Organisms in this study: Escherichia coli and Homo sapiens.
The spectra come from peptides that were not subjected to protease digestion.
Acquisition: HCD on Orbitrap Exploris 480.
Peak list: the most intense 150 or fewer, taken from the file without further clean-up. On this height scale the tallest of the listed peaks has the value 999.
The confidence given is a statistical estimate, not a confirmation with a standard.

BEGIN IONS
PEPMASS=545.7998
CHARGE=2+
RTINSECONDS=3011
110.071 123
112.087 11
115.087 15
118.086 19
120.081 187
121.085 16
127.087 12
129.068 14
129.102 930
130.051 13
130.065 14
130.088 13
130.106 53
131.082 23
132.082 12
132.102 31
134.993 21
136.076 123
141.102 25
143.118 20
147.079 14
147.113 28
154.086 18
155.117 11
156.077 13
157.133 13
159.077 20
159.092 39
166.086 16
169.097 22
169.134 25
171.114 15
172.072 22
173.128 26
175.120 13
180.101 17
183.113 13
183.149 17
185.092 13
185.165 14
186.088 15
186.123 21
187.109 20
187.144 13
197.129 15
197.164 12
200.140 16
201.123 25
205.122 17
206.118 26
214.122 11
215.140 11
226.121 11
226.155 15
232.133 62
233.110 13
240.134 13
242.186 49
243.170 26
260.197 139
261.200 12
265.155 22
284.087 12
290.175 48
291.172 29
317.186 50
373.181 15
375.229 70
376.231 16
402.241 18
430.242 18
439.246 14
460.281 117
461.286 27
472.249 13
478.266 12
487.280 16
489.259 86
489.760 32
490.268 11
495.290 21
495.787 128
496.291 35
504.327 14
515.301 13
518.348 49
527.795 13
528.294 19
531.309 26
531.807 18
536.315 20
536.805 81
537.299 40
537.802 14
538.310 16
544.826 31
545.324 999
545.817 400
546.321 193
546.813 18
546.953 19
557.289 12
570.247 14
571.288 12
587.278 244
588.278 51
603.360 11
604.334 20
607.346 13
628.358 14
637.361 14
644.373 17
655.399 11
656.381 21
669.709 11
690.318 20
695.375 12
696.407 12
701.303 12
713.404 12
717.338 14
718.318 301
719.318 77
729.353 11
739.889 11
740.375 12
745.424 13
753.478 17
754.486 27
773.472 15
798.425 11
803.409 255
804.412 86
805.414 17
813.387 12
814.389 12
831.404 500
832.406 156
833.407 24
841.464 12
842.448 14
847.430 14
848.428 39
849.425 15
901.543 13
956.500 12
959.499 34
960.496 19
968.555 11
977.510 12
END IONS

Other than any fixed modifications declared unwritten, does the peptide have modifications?
Nope.

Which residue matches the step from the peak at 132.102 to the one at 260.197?
The residue mass of lysine (K) is 128.095, which matches the gap of 128.095.

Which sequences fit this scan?
RSEVDMLKI (confidence 99%)

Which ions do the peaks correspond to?
b7 831.404, b6 718.318, a7 803.409, b5 587.278, b7 M+1 832.406, y2 260.197, a7 M+1 804.412, b6 M+1 719.318, b5 M+1 588.278, y2-H2O 242.186, b8 959.499, y1 132.102, y2-NH3 243.170, b7 M+2 833.407, b8 M+1 960.496, a7 M+2 805.414, b3 373.181, y4 504.327, b5-NH3 570.247, b4 472.249, b7-H2O 813.387, b7-H2O M+1 814.389, y2 M+1 261.200, immonium R-NH3 112.087

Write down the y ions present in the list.
y1, y2 and y4.

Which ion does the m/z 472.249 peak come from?
The signal at m/z 472.249 corresponds to b4, namely the first 4 residues (RSEV), charge 1+.